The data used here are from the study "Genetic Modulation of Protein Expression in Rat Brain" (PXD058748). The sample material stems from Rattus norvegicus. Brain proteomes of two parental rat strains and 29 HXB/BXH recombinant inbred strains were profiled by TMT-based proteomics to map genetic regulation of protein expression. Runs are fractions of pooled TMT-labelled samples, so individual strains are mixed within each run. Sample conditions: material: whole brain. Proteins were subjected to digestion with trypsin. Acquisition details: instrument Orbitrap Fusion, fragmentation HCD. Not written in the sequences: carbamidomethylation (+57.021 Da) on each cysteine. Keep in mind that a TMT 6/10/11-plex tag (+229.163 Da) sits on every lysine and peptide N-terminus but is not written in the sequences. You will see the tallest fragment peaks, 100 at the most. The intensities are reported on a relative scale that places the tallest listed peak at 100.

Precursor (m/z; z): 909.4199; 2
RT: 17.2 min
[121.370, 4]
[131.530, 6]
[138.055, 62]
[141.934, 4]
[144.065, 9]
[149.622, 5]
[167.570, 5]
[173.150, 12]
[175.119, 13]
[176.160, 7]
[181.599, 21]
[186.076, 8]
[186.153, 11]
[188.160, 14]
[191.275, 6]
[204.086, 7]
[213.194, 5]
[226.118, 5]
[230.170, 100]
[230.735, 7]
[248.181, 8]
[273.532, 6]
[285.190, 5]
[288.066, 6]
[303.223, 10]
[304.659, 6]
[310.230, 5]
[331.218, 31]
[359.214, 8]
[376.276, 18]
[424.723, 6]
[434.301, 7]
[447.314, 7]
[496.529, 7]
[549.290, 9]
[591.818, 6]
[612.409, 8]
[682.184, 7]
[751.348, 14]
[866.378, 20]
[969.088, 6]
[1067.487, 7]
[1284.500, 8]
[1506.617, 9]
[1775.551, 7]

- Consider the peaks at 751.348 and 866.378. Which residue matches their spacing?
  The match is aspartate (D): gap 115.030, residue mass 115.027.

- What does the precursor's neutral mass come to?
  Neutral mass: 1816.825 Da; formula: (m/z − 1.00728) × 2.

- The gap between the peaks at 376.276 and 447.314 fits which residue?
  Observed difference: 71.038. Matching residue: alanine (A). Residue mass: 71.037.

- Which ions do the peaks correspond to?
  230.170 -> intact tag, 303.223 -> a1, 331.218 -> b1, 376.276 -> y1, 447.314 -> y2, 549.290 -> b3, 751.348 -> b5, 866.378 -> b6, 1067.487 -> y7, 1284.500 -> b9

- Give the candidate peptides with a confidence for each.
  1. TMSSDDEECSAK (0.99)

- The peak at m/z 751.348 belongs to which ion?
  The peak at m/z 751.348 comes from b5, that is, the first 5 residues (TMSSD), charge 1+.

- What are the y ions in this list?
  y1, y2 and y7.

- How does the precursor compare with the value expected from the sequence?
  A theoretical m/z of 909.4185 puts the error at +1.5 ppm.